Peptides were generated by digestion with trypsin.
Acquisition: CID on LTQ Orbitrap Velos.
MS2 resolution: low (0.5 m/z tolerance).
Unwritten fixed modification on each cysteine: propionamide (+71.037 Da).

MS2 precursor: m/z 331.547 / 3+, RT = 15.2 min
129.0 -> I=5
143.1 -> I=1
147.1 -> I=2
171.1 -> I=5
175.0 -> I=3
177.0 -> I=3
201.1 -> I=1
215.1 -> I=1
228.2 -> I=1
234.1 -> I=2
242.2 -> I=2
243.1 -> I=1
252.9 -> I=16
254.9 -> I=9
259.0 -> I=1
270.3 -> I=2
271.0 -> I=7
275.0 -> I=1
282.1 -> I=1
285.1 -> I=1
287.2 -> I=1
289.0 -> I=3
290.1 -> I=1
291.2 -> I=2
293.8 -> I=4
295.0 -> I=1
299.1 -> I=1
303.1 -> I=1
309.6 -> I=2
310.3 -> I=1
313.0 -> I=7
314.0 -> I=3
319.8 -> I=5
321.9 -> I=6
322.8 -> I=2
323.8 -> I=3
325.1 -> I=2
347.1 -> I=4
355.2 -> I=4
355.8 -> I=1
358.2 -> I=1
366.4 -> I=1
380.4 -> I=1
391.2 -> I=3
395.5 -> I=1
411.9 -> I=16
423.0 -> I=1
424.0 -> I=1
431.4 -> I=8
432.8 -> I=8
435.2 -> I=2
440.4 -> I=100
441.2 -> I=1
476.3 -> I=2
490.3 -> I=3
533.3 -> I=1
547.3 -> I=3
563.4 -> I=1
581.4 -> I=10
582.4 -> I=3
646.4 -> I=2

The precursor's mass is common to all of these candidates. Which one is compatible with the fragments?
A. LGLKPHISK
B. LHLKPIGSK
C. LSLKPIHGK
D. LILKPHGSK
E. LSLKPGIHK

A, peptide LGLKPHISK.

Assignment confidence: 99%
Peak labels: y1-H2O = 129.0 | b2 = 171.1 | b5++ = 254.9 | b6++ = 323.8 | y3 = 347.1 | y6++ = 355.2 | y7++ = 411.9 | y8++ = 440.4 | y5 = 581.4 | y5 13C = 582.4